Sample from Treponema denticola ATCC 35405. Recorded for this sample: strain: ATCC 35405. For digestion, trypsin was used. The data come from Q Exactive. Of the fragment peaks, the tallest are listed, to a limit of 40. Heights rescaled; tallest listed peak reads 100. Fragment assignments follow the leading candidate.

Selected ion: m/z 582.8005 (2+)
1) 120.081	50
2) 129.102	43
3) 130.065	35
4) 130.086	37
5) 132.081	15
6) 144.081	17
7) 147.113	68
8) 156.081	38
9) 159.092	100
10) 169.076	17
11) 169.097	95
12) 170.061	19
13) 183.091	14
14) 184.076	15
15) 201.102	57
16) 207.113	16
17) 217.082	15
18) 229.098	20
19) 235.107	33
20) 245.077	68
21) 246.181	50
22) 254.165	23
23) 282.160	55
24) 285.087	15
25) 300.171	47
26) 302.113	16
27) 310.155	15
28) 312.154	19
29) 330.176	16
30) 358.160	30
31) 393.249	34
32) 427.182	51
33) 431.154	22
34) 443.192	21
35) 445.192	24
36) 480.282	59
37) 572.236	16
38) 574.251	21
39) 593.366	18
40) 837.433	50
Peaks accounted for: imm(F) at 120.081, y1-H2O at 129.102, y1-NH3 at 130.086, y1 at 147.113, imm(W) at 159.092, internal-SF-CO at 207.113, internal-DE-CO at 217.082, internal-SF at 235.107, internal-DE at 245.077, y2 at 246.181, a2 at 300.171, internal-WD at 302.113, b2-H2O at 310.155, internal-DEI at 358.160, y3 at 393.249, internal-WDE at 431.154, b3 at 443.192, internal-DEIS at 445.192, y4 at 480.282, b4 at 572.236, y5 at 593.366, y7 at 837.433
Peptide matches:
* [+42.0106]-VWDEISFVK, 0.90
Modifications: acetylation on the N-terminus; Chemical formula: C56H81N11O16; Theoretical neutral mass: 1163.5863 Da; Mass error: +0.1 ppm; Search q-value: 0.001; Organism: Treponema denticola